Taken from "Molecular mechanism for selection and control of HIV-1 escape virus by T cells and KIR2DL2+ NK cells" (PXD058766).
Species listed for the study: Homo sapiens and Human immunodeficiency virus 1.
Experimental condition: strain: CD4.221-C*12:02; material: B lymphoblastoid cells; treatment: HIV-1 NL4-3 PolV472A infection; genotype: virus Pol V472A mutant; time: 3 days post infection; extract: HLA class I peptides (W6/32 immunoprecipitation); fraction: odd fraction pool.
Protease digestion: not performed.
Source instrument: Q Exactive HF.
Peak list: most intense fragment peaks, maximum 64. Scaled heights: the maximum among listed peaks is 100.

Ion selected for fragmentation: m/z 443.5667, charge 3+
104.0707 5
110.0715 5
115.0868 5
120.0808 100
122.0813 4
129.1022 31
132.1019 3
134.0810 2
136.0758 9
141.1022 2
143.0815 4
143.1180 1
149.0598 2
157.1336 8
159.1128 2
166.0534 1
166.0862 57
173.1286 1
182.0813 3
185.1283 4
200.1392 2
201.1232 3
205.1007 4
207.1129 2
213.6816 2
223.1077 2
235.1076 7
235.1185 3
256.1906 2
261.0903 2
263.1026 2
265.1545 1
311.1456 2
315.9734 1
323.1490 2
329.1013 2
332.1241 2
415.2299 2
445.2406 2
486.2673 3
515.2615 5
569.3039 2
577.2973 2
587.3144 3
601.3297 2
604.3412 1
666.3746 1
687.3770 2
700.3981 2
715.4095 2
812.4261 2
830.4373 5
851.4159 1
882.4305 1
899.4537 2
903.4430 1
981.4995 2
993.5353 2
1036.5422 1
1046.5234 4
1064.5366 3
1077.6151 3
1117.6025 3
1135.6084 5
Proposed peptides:
#1 AAKGSATKDFSVF (confidence 99%)
Modified residues: none
Mass error: +0.8 ppm
Backbone bonds with an ion: 8 of 12
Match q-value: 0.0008
Source protein: Mitochondrial proton/calcium exchanger protein (LETM1, O95202)
Protein positions: 277-289
Taxon: Homo sapiens
Stretches of unproven order: K3-S5, F10-S11
Ion assignments:
104.0707 5 none
110.0715 5 none
115.0868 5 a2
120.0808 100 Imm-F
122.0813 4 none
129.1022 31 none
132.1019 3 none
134.0810 2 none
136.0758 9 none
141.1022 2 none
143.0815 4 b2
143.1180 1 none
149.0598 2 none
157.1336 8 none
159.1128 2 none
166.0534 1 none
166.0862 57 y1
173.1286 1 none
182.0813 3 none
185.1283 4 none
200.1392 2 int(AK)
201.1232 3 none
205.1007 4 none
207.1129 2 int(FS-28)
213.6816 2 none
223.1077 2 none
235.1076 7 int(FS)
235.1185 3 none
256.1906 2 none
261.0903 2 none
263.1026 2 int(DF)
265.1545 1 y2
311.1456 2 none
315.9734 1 none
323.1490 2 none
329.1013 2 none
332.1241 2 none
415.2299 2 b5
445.2406 2 none
486.2673 3 b6
515.2615 5 none
569.3039 2 b7-18
577.2973 2 none
587.3144 3 b7
601.3297 2 none
604.3412 1 none
666.3746 1 none
687.3770 2 none
700.3981 2 none
715.4095 2 b8
812.4261 2 b9-18
830.4373 5 b9
851.4159 1 none
882.4305 1 none
899.4537 2 none
903.4430 1 none
981.4995 2 none
993.5353 2 none
1036.5422 1 a11
1046.5234 4 b11-18
1064.5366 3 b11
1077.6151 3 none
1117.6025 3 none
1135.6084 5 none